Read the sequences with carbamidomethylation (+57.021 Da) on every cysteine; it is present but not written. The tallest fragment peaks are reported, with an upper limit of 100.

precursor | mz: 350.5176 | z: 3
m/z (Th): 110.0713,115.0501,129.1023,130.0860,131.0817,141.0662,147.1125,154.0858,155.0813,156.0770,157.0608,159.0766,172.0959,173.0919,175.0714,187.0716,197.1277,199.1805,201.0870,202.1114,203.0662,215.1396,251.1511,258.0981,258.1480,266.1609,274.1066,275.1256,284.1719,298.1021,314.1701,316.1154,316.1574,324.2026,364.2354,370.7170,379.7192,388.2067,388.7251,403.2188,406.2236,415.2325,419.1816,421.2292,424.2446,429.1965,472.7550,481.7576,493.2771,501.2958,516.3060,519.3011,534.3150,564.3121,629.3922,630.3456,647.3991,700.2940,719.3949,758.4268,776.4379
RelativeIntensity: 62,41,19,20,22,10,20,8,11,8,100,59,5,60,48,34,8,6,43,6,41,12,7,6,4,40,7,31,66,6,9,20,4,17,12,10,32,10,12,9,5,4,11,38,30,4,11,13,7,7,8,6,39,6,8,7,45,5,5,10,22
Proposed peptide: SDAELLHHK, 0.99
Modified residues: none | Elemental formula: C45H72N14O15 | Explained intensity: 75% | Bond coverage: 8 of 8 | Species: Ramazzottius varieornatus
Peak identities: 110.0713 = imm. H; 129.1023 = y1-H2O; 130.0860 = y1-NH3; 147.1125 = y1; 159.0766 = internal DA-CO; 173.0919 = internal AE-CO; 175.0714 = a2; 187.0716 = internal DA; 201.0870 = internal AE; 203.0662 = b2; 251.1511 = internal LH; 266.1609 = y2-H2O; 274.1066 = b3; 275.1256 = internal HH; 284.1719 = y2; 298.1021 = internal DAE-H2O; 314.1701 = internal AEL; 316.1154 = internal DAE; 324.2026 = y5^2; 364.2354 = internal LLH; 379.7192 = y6-H2O^2; 388.2067 = internal LHH; 388.7251 = y6^2; 403.2188 = y3-H2O; 415.2325 = y7-H2O^2; 421.2292 = y3; 424.2446 = y7^2; 429.1965 = internal DAEL; 472.7550 = y8-H2O^2; 481.7576 = y8^2; 493.2771 = internal ELLH; 501.2958 = internal LLHH; 516.3060 = y4-H2O; 534.3150 = y4; 647.3991 = y5; 758.4268 = y6-H2O; 776.4379 = y6

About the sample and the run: The study covers Ramazzottius varieornatus and Hypsibius exemplaris. The sample: material: storage cells; treatment: starved 48 h. The digesting enzyme was trypsin. Spectra were acquired by HCD fragmentation; the instrument was Orbitrap Exploris 480.